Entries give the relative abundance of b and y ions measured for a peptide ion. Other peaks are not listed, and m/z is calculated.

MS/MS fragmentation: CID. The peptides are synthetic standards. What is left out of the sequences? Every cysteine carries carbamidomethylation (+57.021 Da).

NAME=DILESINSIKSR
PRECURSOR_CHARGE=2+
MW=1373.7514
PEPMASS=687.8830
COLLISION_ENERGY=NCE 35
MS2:
229.118 | 1368 "b2"
262.151 | 960 "y2"
342.202 | 1383 "b3"
352.706 | 104 "y6^2+"
390.246 | 1912 "y3"
409.248 | 273 "y7^2+"
452.764 | 1992 "y8^2+"
471.245 | 701 "b4"
503.330 | 938 "y4"
517.285 | 2671 "y9^2+"
557.311 | 292 "b10^2+"
558.277 | 692 "b5"
573.828 | 10000 "y10^2+"
590.362 | 2446 "y5"
600.827 | 57 "b11^2+"
630.370 | 3865 "y11^2+"
671.361 | 703 "b6"
704.405 | 5674 "y6"
785.404 | 245 "b7"
817.489 | 2610 "y7"
872.436 | 326 "b8"
904.521 | 7622 "y8"
985.520 | 211 "b9"
1033.564 | 4358 "y9"
1113.615 | 41 "b10"
1146.648 | 1549 "y10"
1200.647 | 412 "b11"
END

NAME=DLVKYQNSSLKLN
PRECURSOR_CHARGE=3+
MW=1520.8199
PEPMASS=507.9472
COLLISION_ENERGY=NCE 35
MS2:
228.644 | 58 "b4^2+"
229.118 | 1744 "b2"
244.166 | 43 "y4^2+"
246.145 | 80 "y2"
287.682 | 55 "y5^2+"
310.176 | 24 "b5^2+"
328.187 | 464 "b3"
331.198 | 89 "y6^2+"
374.205 | 348 "b6^2+"
374.240 | 348 "y3"
388.219 | 145 "y7^2+"
431.227 | 469 "b7^2+"
456.282 | 191 "b4"
474.743 | 1411 "b8^2+"
487.324 | 1070 "y4"
518.259 | 201 "b9^2+"
533.780 | 205 "y9^2+"
574.356 | 1809 "y5"
597.828 | 1113 "y10^2+"
619.345 | 128 "b5"
638.848 | 3542 "b11^2+"
647.362 | 10000 "y11^2+"
661.388 | 508 "y6"
695.390 | 778 "b12^2+"
747.404 | 239 "b6"
775.431 | 150 "y7"
861.446 | 175 "b7"
903.489 | 4 "y8"
948.479 | 29 "b8"
1035.510 | 8 "b9"
1066.553 | 6 "y9"
1148.595 | 15 "b10"
1276.690 | 1 "b11"
END

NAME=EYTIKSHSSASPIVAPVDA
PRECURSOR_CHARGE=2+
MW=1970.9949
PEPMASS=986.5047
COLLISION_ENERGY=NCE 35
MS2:
293.113 | 42 "b2"
304.150 | 53 "y3"
394.161 | 487 "b3"
401.203 | 5454 "y4"
472.240 | 4219 "y5"
507.245 | 299 "b4"
517.251 | 100 "b9^2+"
571.309 | 927 "y6"
596.286 | 894 "b11^2+"
625.822 | 117 "y13^2+"
635.340 | 227 "b5"
669.338 | 585 "y14^2+"
684.393 | 577 "y7"
701.354 | 1334 "b13^2+"
722.372 | 759 "b6"
733.386 | 1190 "y15^2+"
781.445 | 3245 "y8"
786.407 | 2454 "b15^2+"
789.928 | 1379 "y16^2+"
834.933 | 752 "b16^2+"
840.452 | 1677 "y17^2+"
859.431 | 1549 "b7"
868.477 | 3357 "y9"
884.467 | 4194 "b17^2+"
921.983 | 1742 "y18^2+"
939.515 | 353 "y10"
941.981 | 10000 "b18^2+"
946.463 | 3018 "b8"
1026.547 | 576 "y11"
1033.495 | 601 "b9"
1104.532 | 1919 "b10"
1113.579 | 844 "y12"
1191.564 | 3674 "b11"
1250.638 | 452 "y13"
1288.617 | 124 "b12"
1337.670 | 908 "y14"
1401.701 | 1465 "b13"
1465.765 | 459 "y15"
1500.769 | 4807 "b14"
1571.806 | 6187 "b15"
1578.849 | 38 "y16"
1668.859 | 39 "b16"
1679.896 | 107 "y17"
1767.928 | 35 "b17"
END

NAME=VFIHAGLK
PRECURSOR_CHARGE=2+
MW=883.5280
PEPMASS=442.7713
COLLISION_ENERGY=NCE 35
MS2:
147.113 | 169 "y1"
247.144 | 3413 "b2"
249.147 | 5 "b4^2+"
260.197 | 97 "y2"
263.161 | 65 "y5^2+"
284.666 | 19 "b5^2+"
317.218 | 410 "y3"
319.703 | 1832 "y6^2+"
360.228 | 424 "b3"
388.255 | 1025 "y4"
393.237 | 3132 "y7^2+"
497.287 | 480 "b4"
525.314 | 3198 "y5"
568.324 | 273 "b5"
625.346 | 143 "b6"
638.398 | 10000 "y6"
738.430 | 707 "b7"
785.467 | 1270 "y7"
END

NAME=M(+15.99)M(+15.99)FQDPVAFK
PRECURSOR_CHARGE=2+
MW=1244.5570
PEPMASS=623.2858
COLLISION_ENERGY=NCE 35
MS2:
281.173 | 34 "y5^2+"
294.181 | 2279 "y2"
295.078 | 2712 "b2"
365.218 | 2810 "y3"
402.716 | 52 "y7^2+"
442.146 | 1262 "b3"
464.287 | 359 "y4"
476.250 | 540 "y8^2+"
549.768 | 357 "y9^2+"
561.340 | 10000 "y5"
570.205 | 1494 "b4"
676.366 | 3269 "y6"
685.232 | 6387 "b5"
782.285 | 134 "b6"
804.425 | 3401 "y7"
881.353 | 1643 "b7"
951.493 | 6655 "y8"
952.390 | 5903 "b8"
1098.529 | 497 "y9"
1099.459 | 2094 "b9"
END

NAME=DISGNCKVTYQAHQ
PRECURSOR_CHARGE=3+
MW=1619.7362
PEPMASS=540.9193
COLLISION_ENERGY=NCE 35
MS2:
178.090 | 1 "y3^2+"
229.118 | 1611 "b2"
242.119 | 44 "y4^2+"
284.135 | 104 "y2"
316.150 | 289 "b3"
323.651 | 304 "y5^2+"
355.172 | 486 "y3"
373.172 | 34 "b4"
374.175 | 490 "y6^2+"
388.174 | 91 "b7^2+"
423.709 | 416 "y7^2+"
437.708 | 456 "b8^2+"
483.231 | 696 "y4"
487.215 | 79 "b5"
567.772 | 180 "y9^2+"
569.763 | 295 "b10^2+"
624.793 | 619 "y10^2+"
633.793 | 282 "b11^2+"
646.294 | 1405 "y5"
647.245 | 474 "b6"
653.304 | 1350 "y11^2+"
696.820 | 10000 "y12^2+"
737.841 | 285 "b13^2+"
747.342 | 1260 "y6"
753.362 | 21 "y13^2+"
775.340 | 225 "b7"
846.410 | 138 "y7"
874.409 | 238 "b8"
974.505 | 4 "y8"
975.456 | 138 "b9"
1138.520 | 13 "b10"
1266.578 | 1 "b11"
1337.615 | 1 "b12"
END

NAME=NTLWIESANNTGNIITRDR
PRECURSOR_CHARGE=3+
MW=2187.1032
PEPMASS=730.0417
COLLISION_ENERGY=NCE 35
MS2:
216.098 | 364 "b2"
274.151 | 61 "y4^2+"
290.146 | 33 "y2"
329.182 | 906 "b3"
387.235 | 153 "y6^2+"
444.257 | 225 "y7^2+"
446.247 | 264 "y3"
515.261 | 1250 "b4"
523.291 | 228 "y9^2+"
547.295 | 200 "y4"
580.313 | 359 "y10^2+"
628.345 | 1140 "b5"
637.334 | 1168 "y11^2+"
660.379 | 346 "y5"
672.853 | 1544 "y12^2+"
716.369 | 3223 "y13^2+"
757.388 | 606 "b6"
773.463 | 412 "y6"
780.890 | 5264 "y14^2+"
837.432 | 10000 "y15^2+"
844.420 | 389 "b7"
887.506 | 337 "y7"
915.457 | 1144 "b8"
944.527 | 517 "y8"
987.014 | 6284 "y17^2+"
1007.503 | 317 "b18^2+"
1045.575 | 192 "y9"
1159.618 | 95 "y10"
1244.591 | 37 "b11"
1301.612 | 39 "b12"
1344.698 | 22 "y12"
1641.823 | 12 "b15"
END

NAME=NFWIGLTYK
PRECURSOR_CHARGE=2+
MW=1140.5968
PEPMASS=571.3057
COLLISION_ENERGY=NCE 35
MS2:
262.119 | 1990 "b2"
310.176 | 184 "y2"
411.224 | 819 "y3"
440.750 | 267 "y7^2+"
448.198 | 3899 "b3"
514.284 | 750 "y8^2+"
524.308 | 300 "y4"
561.282 | 1882 "b4"
581.329 | 3643 "y5"
618.303 | 176 "b5"
694.413 | 5068 "y6"
731.388 | 491 "b6"
832.435 | 172 "b7"
880.493 | 10000 "y7"
995.499 | 57 "b8"
1027.561 | 41 "y8"
END

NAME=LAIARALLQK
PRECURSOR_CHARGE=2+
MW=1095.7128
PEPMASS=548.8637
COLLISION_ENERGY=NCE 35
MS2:
185.128 | 854 "b2"
263.179 | 65 "b5^2+"
275.171 | 1049 "y2"
298.213 | 837 "b3"
355.240 | 518 "b7^2+"
364.742 | 85 "y6^2+"
369.250 | 176 "b4"
388.255 | 2101 "y3"
456.803 | 3135 "y8^2+"
475.811 | 269 "b9^2+"
492.322 | 2351 "y9^2+"
501.340 | 698 "y4"
525.351 | 1582 "b5"
572.377 | 905 "y5"
596.388 | 1265 "b6"
709.472 | 6250 "b7"
728.478 | 970 "y6"
799.515 | 2340 "y7"
822.556 | 10000 "b8"
912.599 | 1815 "y8"
950.615 | 7588 "b9"
983.636 | 393 "y9"
END

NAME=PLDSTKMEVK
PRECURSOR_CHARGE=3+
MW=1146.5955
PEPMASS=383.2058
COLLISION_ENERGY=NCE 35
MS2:
147.113 | 1530 "y1"
188.116 | 43 "y3^2+"
211.144 | 1378 "b2"
246.181 | 10000 "y2"
253.636 | 712 "y4^2+"
317.683 | 525 "y5^2+"
321.676 | 339 "b6^2+"
326.171 | 3440 "b3"
368.207 | 1553 "y6^2+"
375.224 | 806 "y3"
387.197 | 121 "b7^2+"
411.723 | 4248 "y7^2+"
413.203 | 660 "b4"
451.718 | 7866 "b8^2+"
469.237 | 6553 "y8^2+"
501.252 | 1940 "b9^2+"
506.264 | 3547 "y4"
514.251 | 863 "b5"
525.779 | 5479 "y9^2+"
634.359 | 406 "y5"
642.346 | 515 "b6"
735.407 | 223 "y6"
773.386 | 175 "b7"
822.439 | 148 "y7"
902.429 | 96 "b8"
937.466 | 19 "y8"
END

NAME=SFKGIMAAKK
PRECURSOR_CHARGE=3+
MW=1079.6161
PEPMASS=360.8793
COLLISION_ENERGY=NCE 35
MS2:
138.108 | 19 "y2^2+"
147.113 | 1326 "y1"
173.626 | 256 "y3^2+"
182.105 | 36 "b3^2+"
209.145 | 1747 "y4^2+"
235.108 | 875 "b2"
267.158 | 149 "b5^2+"
274.665 | 3962 "y5^2+"
331.207 | 238 "y6^2+"
332.678 | 1414 "b6^2+"
346.245 | 4832 "y3"
368.197 | 124 "b7^2+"
417.282 | 10000 "y4"
420.224 | 680 "b4"
423.765 | 5830 "y8^2+"
467.763 | 751 "b9^2+"
497.299 | 1600 "y9^2+"
533.308 | 4910 "b5"
548.323 | 1688 "y5"
661.407 | 32 "y6"
664.349 | 936 "b6"
718.428 | 366 "y7"
735.386 | 220 "b7"
806.423 | 108 "b8"
END

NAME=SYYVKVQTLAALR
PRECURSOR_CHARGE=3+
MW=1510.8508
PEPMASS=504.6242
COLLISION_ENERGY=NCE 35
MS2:
215.642 | 133 "y4^2+"
251.103 | 10000 "b2"
272.184 | 415 "y5^2+"
288.203 | 540 "y2"
321.168 | 19 "b5^2+"
359.240 | 2285 "y3"
370.703 | 327 "b6^2+"
386.737 | 123 "y7^2+"
414.166 | 3376 "b3"
430.277 | 7441 "y4"
434.732 | 502 "b7^2+"
485.256 | 697 "b8^2+"
513.234 | 982 "b4"
541.798 | 2712 "b9^2+"
543.361 | 1639 "y5"
577.316 | 828 "b10^2+"
612.835 | 1005 "b11^2+"
641.329 | 342 "b5"
644.409 | 1860 "y6"
669.377 | 253 "b12^2+"
712.917 | 798 "y12^2+"
740.398 | 337 "b6"
772.468 | 699 "y7"
868.456 | 345 "b7"
871.536 | 781 "y8"
969.504 | 856 "b8"
999.631 | 78 "y9"
1082.588 | 46 "b9"
1098.699 | 7 "y10"
1153.625 | 3 "b10"
1224.662 | 8 "b11"
END